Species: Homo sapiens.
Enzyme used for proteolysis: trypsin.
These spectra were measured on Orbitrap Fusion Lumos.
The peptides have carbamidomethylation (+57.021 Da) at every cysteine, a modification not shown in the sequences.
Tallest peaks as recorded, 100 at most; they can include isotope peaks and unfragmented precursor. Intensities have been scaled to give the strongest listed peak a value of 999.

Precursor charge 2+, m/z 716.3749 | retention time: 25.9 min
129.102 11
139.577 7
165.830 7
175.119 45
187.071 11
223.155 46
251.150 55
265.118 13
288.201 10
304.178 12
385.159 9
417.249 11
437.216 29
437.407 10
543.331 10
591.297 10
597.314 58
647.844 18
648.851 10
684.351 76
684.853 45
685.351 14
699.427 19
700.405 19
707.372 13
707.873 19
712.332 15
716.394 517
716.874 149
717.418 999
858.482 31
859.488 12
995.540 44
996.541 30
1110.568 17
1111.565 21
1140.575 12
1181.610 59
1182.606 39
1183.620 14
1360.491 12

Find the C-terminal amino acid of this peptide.
Arginine, symbol R.

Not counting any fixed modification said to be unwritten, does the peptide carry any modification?
Modifications to report: none.

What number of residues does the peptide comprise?
Its length is 13 residues.

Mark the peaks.
175.119 y1 +R, 858.482 y8, 995.540 y9 +H, 1110.568 y10 +D, 1181.610 y11 +A, 591.297 y11²⁺, 647.844 y12²⁺ +L, 251.150 b2 +HL, 437.216 b4 +AD, 304.178 b3-H2O, 1111.565 b11-H2O, 223.155 a2, 707.372 p-H2O²⁺, 707.873 p-NH3²⁺, 187.071 int(AD), 859.488 y8 isotope, 996.541 y9 isotope, 1182.606 y11 isotope

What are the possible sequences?
* HLADHGQLSGIQR (near certain)

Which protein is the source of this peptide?
Small ribosomal subunit protein uS14m (MRPS14, O60783), residues 113 to 125.

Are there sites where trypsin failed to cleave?
No site was missed.

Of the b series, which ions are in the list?
b2 and b4.

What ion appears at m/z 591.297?
m/z 591.297 is identified as y11²⁺, representing the last 11 residues (ADHGQLSGIQR), charge 2+.